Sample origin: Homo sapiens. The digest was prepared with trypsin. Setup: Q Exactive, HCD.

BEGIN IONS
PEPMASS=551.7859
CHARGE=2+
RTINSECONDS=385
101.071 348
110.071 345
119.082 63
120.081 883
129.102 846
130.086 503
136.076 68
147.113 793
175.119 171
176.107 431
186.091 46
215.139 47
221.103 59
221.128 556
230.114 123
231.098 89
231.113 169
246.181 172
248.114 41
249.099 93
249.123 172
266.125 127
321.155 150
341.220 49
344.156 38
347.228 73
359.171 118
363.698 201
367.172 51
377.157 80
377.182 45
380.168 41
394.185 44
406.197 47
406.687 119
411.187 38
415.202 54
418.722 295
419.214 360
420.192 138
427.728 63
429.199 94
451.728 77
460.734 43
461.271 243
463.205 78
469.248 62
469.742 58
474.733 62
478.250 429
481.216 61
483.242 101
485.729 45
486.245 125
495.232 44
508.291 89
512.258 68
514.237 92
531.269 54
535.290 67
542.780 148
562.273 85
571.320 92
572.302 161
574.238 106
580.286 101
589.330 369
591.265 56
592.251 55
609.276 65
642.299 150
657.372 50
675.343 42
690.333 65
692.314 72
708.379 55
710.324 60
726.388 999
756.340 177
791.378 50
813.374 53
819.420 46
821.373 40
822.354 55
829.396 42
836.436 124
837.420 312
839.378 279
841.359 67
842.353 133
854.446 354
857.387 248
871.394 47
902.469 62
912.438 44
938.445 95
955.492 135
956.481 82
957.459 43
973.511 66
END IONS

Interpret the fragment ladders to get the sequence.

Precursor (2+) at m/z 551.7859: neutral mass 1101.557 Da.

y series (read from the C-terminus; start 19.018, water plus a proton):
y1 147.113: +128.095 = K
y2 246.181: +99.068 = V
y3 347.228: +101.047 = T
y4 461.271: +114.043 = N
y5 589.330: +128.059 = Q
y6 726.388: +137.058 = H
y7 854.446: +128.058 = Q
y8 955.492: +101.046 = T
Difference between MH+ and the last y ion: 147.07 = F

b ladder (N-terminus first), start = proton (1.007):
b2 249.123: +248.116 = perhaps F + T (order unknown)
b3 377.182: +128.059 = Q
b4 514.237: +137.055 = H
b5 642.299: +128.062 = Q
b6 756.340: +114.041 = N
b7 857.387: +101.047 = T
What is left from the last b ion to MH+ less water: 227.17 = perhaps K + V (order unknown)

Match: FTQHQNTVK, calculated mass 1101.557 Da.

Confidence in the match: 0.99
Matched peaks:
- 726.388: y6
- 120.081: imm. F
- 129.102: y1-H2O
- 147.113: y1
- 221.128: a2
- 130.086: y1-NH3
- 478.250: y8++
- 589.330: y5
- 419.214: y7-NH3++
- 854.446: y7
- 101.071: imm. Q
- 110.071: imm. H
- 837.420: y7-NH3
- 418.722: y7-H2O++
- 839.378: b7-H2O
- 857.387: b7
- 461.271: y4
- 363.698: y6++
- 756.340: b6
- 249.123: b2
- 246.181: y2
- 231.113: b2-H2O
- 572.302: y5-NH3
- 642.299: b5
- 542.780: precursor-H2O++
- 420.192: b7-H2O++
- 955.492: y8
- 266.125: QH internal
- 486.245: a4
- 836.436: y7-H2O
- 230.114: TQ internal
- 359.171: b3-H2O
- 938.445: b8-H2O
- 429.199: b7++
- 514.237: b4
- 571.320: y5-H2O
- 347.228: y3
- 427.728: y7++
- 469.248: y8-H2O++
- 481.216: HQNT internal
- 469.742: y8-NH3++
- 708.379: y6-H2O
- 367.172: TQH internal
- 377.182: b3
- 495.232: TQHQ internal
- 394.185: QHQ internal
- 829.396: a7
- 380.168: HQN internal
- 344.156: QNT internal